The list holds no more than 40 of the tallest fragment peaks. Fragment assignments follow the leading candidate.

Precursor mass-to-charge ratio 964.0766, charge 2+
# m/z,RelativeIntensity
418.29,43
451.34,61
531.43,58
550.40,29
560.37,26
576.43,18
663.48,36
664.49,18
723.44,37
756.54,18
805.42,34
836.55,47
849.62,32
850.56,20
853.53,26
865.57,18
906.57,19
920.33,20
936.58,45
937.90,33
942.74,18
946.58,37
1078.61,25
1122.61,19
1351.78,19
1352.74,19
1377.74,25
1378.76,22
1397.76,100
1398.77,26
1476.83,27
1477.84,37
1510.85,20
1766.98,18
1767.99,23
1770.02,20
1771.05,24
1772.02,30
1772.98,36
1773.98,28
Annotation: 451.34 is y1; 550.40 is y2; 576.43 is b3; 663.48 is y3; 664.49 is y3 13C; 805.42 is b6; 849.62 is y4; 850.56 is y4 13C; 906.57 is b7; 1078.61 is b9; 1122.61 is y7; 1351.78 is y10; 1352.74 is y10 13C; 1377.74 is b11; 1378.76 is b11 13C; 1476.83 is b12
Candidate: [TMTpro]-ATVSAATATWLVK[TMTpro]
Assignment confidence: 0.99
Modified residues: a TMTpro tag on the N-terminus and a TMTpro tag on K13
Calculated monoisotopic mass: 1926.1435 Da
Matched intensity: 35%
Cleavages seen: 7 of 12
From protein: RUS family member 1 (RUSF1, Q96GQ5)
Residues: 126-138
Species: Homo sapiens
Measured neutral mass: 1926.139 Da
Order taken from the database: A1-V3, S4-A6, A8-T9

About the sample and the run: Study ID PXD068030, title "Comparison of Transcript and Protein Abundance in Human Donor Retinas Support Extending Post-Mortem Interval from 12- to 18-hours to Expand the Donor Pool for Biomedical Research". Sample source (organism): Homo sapiens. Sample details: material: retina (macular punch inferior to fovea); mixed in multiplex: post-mortem interval 12 h and 18 h, 7 donors; fraction: high pH fraction 33% acetonitrile. For digestion, trypsin was used. Fragment spectra were generated by CID and measured on Orbitrap Eclipse. Fragment tolerance: 0.5 m/z.